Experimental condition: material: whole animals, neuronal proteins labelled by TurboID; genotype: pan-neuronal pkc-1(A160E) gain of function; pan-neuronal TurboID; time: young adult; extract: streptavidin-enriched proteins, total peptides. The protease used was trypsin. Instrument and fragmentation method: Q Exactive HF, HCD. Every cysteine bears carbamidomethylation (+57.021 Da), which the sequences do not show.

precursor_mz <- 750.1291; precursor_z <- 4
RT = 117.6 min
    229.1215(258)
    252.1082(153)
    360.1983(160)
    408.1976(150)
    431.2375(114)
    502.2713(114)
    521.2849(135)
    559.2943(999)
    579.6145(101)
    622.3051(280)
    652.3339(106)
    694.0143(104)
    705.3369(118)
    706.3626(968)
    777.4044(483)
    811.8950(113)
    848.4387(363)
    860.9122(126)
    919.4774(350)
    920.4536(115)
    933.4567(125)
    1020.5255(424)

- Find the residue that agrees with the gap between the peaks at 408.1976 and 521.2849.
  The residue mass of leucine or isoleucine (L/I) is 113.0841, which matches the gap of 113.0873.

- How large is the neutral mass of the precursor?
  Evaluating 4 × (m/z − 1.00728) gives 2996.487 Da.

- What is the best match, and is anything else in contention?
  * NHGVIMADANKEQTLNQLTAAAFGAAGQR (confidence 99%)

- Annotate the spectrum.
  559.2943: y6 | 706.3626: y7 | 777.4044: y8 | 1020.5255: y11 | 848.4387: y9 | 919.4774: y10 | 622.3051: b17^3 | 360.1983: y3 | 252.1082: b2 | 408.1976: b4 | 521.2849: b5 | 705.3369: b7-18 | 502.2713: y5 | 431.2375: y4 | 811.8950: b15^2 | 652.3339: b6 | 579.6145: b16^3

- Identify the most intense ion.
  You are looking at y6 at m/z 559.2943, which corresponds to the last 6 residues (GAAGQR), charge 1+.

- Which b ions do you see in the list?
  b2, b4, b5, b6, b15, b16 and b17.

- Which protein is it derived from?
  Probable methylmalonate-semialdehyde/malonate-semialdehyde dehydrogenase [acylating], mitochondrial (alh-8, P52713), residues 278 to 306.